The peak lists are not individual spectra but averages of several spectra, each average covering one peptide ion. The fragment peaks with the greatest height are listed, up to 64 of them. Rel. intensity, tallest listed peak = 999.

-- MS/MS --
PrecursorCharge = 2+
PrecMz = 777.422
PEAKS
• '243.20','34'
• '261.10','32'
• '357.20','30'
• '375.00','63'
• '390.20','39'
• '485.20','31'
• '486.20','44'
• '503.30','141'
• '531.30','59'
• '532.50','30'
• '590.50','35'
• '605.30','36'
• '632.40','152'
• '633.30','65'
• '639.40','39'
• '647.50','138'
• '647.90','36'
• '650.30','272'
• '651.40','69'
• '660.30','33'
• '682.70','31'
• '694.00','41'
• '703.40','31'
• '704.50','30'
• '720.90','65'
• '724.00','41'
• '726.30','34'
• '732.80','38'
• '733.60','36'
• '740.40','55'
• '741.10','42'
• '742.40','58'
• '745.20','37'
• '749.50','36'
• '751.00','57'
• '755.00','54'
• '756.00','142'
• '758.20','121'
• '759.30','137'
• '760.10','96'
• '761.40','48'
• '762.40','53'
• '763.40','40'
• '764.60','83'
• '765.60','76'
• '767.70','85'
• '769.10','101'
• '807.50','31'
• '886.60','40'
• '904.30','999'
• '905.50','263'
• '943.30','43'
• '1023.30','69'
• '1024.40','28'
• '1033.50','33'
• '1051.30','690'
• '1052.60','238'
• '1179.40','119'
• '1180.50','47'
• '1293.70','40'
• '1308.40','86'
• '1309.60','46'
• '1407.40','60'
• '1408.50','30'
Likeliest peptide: LFNKFPFEGVEVK, 0.99
Theoretical neutral mass: 1552.8290 Da
Backbone bonds with an ion: 7 of 12
Residues whose order the peaks leave open: L1-F2, N3-K4, P6-F7, G9-E11
Explained peaks: 261.10 -> b(2), 485.20 -> b(4)-H2O, 486.20 -> b(4)-NH3, 503.30 -> b(8)-H2O 2+ or b(4), 647.50 -> y(11) 2+, 650.30 -> b(5), 651.40 -> b(5) isotope, 660.30 -> y(6), 769.10 -> prec-NH3 2+, 904.30 -> y(8), 1023.30 -> b(8), 1024.40 -> b(8) isotope, 1051.30 -> y(9), 1179.40 -> y(10) or b(10), 1308.40 -> b(11), 1309.60 -> b(11) isotope, 1407.40 -> b(12), 1408.50 -> b(12) isotope

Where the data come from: Origin (species): Schizosaccharomyces pombe. These are CID spectra. Fragment m/z values are accurate only to about 0.5.